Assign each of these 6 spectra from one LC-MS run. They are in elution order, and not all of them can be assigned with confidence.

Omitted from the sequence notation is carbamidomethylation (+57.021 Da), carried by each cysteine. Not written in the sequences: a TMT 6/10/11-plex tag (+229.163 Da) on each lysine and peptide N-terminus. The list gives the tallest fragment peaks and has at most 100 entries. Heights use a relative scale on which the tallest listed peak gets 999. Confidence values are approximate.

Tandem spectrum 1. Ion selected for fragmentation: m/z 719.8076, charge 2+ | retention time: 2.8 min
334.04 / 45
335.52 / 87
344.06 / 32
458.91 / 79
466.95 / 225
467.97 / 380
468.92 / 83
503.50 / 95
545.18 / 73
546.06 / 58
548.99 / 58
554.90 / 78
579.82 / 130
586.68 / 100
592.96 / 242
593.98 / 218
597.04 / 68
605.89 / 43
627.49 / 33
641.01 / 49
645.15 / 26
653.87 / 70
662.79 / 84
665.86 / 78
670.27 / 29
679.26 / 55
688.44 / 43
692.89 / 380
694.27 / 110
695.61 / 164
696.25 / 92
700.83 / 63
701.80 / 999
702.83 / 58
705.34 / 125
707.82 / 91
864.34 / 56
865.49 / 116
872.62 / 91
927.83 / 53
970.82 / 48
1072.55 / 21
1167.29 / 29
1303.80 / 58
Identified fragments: nothing assigned
Best match: no confident match
Observed mass: 1437.601 Da

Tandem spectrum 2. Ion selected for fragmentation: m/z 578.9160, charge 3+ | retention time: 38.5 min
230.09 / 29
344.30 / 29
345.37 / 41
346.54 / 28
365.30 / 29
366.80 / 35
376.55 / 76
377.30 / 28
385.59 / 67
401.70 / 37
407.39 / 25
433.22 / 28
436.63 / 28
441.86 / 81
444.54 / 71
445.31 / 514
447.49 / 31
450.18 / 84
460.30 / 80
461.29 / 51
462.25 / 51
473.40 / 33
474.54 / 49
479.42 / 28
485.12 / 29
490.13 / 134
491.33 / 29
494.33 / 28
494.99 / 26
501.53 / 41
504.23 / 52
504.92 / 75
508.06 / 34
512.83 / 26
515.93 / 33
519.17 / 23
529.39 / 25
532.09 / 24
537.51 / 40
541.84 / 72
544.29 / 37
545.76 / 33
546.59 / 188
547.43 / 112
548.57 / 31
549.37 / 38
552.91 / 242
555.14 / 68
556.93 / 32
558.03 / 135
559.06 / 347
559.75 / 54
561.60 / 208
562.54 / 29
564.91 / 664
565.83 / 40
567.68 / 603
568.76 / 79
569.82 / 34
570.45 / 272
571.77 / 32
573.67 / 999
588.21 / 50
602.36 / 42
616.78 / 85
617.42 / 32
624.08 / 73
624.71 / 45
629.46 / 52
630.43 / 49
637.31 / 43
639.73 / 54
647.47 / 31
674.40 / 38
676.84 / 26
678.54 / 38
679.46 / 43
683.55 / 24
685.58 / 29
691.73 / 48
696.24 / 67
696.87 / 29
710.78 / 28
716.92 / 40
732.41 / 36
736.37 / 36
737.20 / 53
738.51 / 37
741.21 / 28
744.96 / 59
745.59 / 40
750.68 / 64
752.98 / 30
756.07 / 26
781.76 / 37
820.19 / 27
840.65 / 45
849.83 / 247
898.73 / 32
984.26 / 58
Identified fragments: nothing assigned
Best match: none found
Observed mass: 1733.726 Da

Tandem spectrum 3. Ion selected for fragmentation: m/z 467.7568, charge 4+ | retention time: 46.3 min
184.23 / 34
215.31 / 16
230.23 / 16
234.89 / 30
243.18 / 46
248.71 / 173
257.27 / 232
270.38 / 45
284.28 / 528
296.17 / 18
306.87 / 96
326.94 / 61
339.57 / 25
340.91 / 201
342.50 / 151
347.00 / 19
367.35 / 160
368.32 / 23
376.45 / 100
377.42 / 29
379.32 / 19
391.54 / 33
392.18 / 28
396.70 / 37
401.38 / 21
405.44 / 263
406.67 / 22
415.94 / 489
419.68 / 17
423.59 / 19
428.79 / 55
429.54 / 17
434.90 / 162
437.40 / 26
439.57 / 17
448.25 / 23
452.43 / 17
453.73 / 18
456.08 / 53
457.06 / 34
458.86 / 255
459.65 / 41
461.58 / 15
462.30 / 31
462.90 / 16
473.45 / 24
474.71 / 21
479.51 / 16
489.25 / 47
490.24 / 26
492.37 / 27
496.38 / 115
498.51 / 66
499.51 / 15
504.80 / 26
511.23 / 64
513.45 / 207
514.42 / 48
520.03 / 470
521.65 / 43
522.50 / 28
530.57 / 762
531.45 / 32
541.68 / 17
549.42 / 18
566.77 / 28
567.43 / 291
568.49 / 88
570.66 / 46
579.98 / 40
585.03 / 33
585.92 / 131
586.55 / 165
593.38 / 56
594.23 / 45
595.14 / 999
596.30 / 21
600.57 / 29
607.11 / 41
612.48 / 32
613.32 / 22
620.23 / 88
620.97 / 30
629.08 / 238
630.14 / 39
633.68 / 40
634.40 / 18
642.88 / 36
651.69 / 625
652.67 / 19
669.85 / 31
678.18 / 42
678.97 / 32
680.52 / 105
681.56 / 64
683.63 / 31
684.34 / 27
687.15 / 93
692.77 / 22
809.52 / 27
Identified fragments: b(2)++ 248.71, y(2)++ 257.27, b(3)++ 284.28, y(3)++ 306.87, b(4)++ 340.91, y(4)++ 342.50, b(1) 367.35, b(1) isotope 368.32, y(1) 376.45, y(1) isotope 377.42, b(5)++ 405.44, y(5)++ 415.94, y(9)+++ 434.90, b(2) 496.38, y(2) 513.45, y(2) isotope 514.42, b(7)++ 520.03, y(7)++ 530.57, b(3) 567.43, b(3) isotope 568.49, y(8)-H2O++ 585.92, y(8)++ 595.14, y(3) 612.48, b(9)++ 629.08, y(9)++ 651.69, b(4) 680.52, y(4) 683.63, y(10)++ 687.15, b(5) 809.52
Best match: HEALENDFAVHK [0.99]
Molecular formula: C78[13C]8H132N20[15N]2O24; Backbone bonds with an ion: 10 of 11; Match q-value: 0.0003; Species: Mus musculus; Observed mass: 1866.998 Da

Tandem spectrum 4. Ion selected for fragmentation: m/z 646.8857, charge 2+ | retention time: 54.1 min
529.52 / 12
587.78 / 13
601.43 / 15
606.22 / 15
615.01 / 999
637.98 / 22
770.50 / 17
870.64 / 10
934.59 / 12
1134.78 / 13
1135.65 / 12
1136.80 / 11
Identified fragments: precursor-H2O++ 637.98, b(5) 770.50
Best match: EGLLQM(ox)K [0.90]
Molecular formula: C51[13C]8H103N11[15N]2O16S; Backbone bonds with an ion: 1 of 6; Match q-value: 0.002; Observed mass: 1291.757 Da

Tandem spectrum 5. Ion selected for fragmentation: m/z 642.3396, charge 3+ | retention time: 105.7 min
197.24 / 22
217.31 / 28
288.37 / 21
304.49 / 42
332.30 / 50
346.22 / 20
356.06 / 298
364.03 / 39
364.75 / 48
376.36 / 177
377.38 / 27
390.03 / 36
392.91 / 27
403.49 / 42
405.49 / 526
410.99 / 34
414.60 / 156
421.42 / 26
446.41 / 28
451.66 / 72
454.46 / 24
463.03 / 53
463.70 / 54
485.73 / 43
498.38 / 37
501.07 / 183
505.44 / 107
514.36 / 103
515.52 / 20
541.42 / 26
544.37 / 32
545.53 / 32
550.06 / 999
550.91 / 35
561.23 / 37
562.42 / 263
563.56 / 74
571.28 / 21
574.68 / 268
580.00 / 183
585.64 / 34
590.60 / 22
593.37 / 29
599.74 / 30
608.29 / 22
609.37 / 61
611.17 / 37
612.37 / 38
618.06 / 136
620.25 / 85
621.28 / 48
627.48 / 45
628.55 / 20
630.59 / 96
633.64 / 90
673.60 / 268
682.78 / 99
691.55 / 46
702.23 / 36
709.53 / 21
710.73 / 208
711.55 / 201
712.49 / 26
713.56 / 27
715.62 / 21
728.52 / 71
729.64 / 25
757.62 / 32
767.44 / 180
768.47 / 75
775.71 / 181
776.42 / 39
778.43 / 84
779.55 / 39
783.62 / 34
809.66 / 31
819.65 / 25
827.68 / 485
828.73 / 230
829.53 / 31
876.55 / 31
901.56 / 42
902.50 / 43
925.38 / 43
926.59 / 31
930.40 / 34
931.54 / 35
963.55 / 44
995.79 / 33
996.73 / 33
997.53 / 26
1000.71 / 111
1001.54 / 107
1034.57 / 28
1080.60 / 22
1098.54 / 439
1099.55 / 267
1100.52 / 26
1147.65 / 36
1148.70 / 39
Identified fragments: y(1) 376.36, y(1) isotope 377.38, b(6)++ 501.07, y(2) 505.44, y(3) 562.42, y(3) isotope 563.56, b(7)++ 574.68, b(8)++ 618.06, b(9)-H2O++ or y(4)-H2O 673.60, b(9)++ 682.78, y(4) 691.55, b(10)++ 710.73, b(11)++ or y(11)-NH3++ 775.71, y(5) 778.43, y(5) isotope 779.55, b(5) 901.56, b(6) 1000.71, b(7) 1147.65
Best match: EVQEWVFSEGEK [0.90]
Molecular formula: C82[13C]8H135N17[15N]2O27; Backbone bonds with an ion: 7 of 11; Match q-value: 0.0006; Species: Mus musculus; Observed mass: 1923.997 Da

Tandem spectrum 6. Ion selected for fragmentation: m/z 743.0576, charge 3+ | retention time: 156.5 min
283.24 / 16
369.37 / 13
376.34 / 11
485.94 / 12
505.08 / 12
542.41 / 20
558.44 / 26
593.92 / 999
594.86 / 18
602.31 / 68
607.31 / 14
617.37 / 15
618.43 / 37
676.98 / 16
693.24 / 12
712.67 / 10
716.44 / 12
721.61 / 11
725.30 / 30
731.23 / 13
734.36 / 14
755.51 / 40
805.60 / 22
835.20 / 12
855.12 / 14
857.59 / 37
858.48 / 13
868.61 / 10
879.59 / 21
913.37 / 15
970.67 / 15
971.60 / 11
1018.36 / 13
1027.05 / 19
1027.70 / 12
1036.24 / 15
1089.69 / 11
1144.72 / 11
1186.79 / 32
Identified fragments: b(3) 558.44, y(5) 618.43, y(6) 755.51, b(12)++ 805.60, b(6) 857.59, b(6) isotope 858.48, y(9) 1144.72
Best match: EQAPSDLLEFLHSQIDR [0.90]
Molecular formula: C95[13C]4H156N25[15N]O32; Backbone bonds with an ion: 5 of 16; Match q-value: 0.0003; Species: Mus musculus; Observed mass: 2226.151 Da

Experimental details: Biological source: Mus musculus. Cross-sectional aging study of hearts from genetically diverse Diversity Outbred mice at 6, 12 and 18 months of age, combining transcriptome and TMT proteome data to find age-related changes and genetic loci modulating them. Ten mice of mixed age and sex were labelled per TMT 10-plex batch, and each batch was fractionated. Experimental condition: strain: Diversity Outbred; material: heart; mixed in run: 10 mice of ages 6, 12 and 18 months, both sexes. Proteins were digested with trypsin. Spectra from Orbitrap Fusion, fragmentation method CID. The fragment scans are low resolution (about ±0.5 m/z).